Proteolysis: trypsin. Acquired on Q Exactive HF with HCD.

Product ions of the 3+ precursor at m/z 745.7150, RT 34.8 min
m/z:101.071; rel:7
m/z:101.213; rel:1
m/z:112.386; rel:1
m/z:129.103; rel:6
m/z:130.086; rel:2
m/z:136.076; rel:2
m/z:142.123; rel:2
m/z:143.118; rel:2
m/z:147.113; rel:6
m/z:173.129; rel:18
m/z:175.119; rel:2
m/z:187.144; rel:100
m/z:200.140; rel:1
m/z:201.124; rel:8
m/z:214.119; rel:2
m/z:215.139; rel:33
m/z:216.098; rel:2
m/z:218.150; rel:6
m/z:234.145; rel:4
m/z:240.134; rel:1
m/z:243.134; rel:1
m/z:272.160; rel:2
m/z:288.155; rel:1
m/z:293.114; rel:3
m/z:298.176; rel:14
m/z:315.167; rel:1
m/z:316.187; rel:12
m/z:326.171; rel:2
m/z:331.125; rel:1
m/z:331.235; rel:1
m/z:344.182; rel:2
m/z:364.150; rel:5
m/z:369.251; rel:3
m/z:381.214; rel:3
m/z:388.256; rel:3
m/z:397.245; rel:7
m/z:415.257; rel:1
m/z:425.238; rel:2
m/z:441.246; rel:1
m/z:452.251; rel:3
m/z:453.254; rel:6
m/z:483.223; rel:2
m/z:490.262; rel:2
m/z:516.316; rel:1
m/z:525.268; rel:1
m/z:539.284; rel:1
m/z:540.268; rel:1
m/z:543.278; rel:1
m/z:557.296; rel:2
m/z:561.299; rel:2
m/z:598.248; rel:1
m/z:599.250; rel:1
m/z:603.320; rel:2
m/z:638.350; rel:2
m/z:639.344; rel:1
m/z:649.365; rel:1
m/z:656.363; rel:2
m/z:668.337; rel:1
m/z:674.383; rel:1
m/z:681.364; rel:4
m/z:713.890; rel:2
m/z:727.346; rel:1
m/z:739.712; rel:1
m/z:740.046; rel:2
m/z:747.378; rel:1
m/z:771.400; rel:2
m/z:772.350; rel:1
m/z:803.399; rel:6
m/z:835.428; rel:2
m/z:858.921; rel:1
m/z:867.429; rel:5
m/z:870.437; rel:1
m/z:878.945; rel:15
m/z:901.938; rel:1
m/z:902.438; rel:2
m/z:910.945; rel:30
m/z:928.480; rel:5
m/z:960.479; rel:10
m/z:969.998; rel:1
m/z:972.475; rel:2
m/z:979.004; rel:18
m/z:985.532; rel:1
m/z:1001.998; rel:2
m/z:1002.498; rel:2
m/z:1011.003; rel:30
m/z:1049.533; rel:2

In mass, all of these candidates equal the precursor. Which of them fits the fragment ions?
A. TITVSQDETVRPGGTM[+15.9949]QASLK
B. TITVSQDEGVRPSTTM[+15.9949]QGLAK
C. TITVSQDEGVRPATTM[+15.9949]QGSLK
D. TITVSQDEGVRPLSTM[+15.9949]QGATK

B, that is, TITVSQDEGVRPSTTM[+15.9949]QGLAK. The b and y ions that match come to 10 for A, 17 for B, 13 for C and 13 for D.

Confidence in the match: 99%
Annotated peaks: 147.11: y1 +K; 218.15: y2 +A; 331.24: y3 +L; 388.26: y4 +G; 516.32: y5 +Q; 1049.53: y10; 525.27: y10^2+; 603.32: y11^2+ +R; 681.36: y13^2+ +GV; 803.40: y15^2+ +DE; 867.43: y16^2+ +Q; 910.95: y17^2+ +S; 960.48: y18^2+ +V; 1011.00: y19^2+ +T; 215.14: b2 +TI; 316.19: b3 +T; 415.26: b4 +V; 129.10: y1-H2O; 130.09: y1-NH3; 200.14: y2-H2O; 201.12: y2-NH3; 747.38: y7-NH3; 985.53: y10-CH4SO; 649.37: y13-CH4SO^2+; 771.40: y15-CH4SO^2+; 835.43: y16-CH4SO^2+; 858.92: y16-NH3^2+; 878.95: y17-CH4SO^2+; 901.94: y17-H2O^2+; 902.44: y17-NH3^2+; 928.48: y18-CH4SO^2+; 979.00: y19-CH4SO^2+; 1002.00: y19-H2O^2+; 1002.50: y19-NH3^2+; 298.18: b3-H2O; 397.25: b4-H2O; 187.14: a2; 739.71: precursor-H2O^3+; 740.05: precursor-NH3^3+; 216.10: SQ internal; 288.16: TVS internal; 315.17: VSQ internal; 331.13: SQD internal; 101.07: imm Q